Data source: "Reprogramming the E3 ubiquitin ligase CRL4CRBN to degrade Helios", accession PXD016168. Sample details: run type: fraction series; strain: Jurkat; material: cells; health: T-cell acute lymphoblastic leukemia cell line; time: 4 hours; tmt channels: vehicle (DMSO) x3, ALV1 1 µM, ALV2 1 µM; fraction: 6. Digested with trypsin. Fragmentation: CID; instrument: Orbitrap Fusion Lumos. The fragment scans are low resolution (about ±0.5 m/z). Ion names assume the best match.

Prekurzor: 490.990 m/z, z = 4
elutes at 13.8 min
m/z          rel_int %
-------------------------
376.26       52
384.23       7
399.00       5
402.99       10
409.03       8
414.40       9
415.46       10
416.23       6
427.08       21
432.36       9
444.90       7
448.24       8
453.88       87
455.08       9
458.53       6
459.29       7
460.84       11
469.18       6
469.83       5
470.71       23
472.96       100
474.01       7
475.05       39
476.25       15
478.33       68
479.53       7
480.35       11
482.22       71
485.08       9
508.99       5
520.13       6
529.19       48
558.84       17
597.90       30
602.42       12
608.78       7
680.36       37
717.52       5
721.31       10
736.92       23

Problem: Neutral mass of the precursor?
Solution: (m/z − 1.00728) × 4 = 1959.931 Da.

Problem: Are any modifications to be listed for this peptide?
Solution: Yes; oxidation on M2 and a TMT 6/10/11-plex tag on K14.

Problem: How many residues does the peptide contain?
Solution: It has 14 residues.

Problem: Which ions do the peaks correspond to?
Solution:
- 453.88: b11+++
- 478.33: y10+++
- 376.26: y1
- 529.19: b4
- 680.36: b11++
- 597.90: y8++
- 736.92: b12++
- 558.84: b9++
- 602.42: y3
- 384.23: b6++
- 717.52: y4

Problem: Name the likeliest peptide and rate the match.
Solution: HM(ox)EDTHPDHQDILK(tmt) (secure)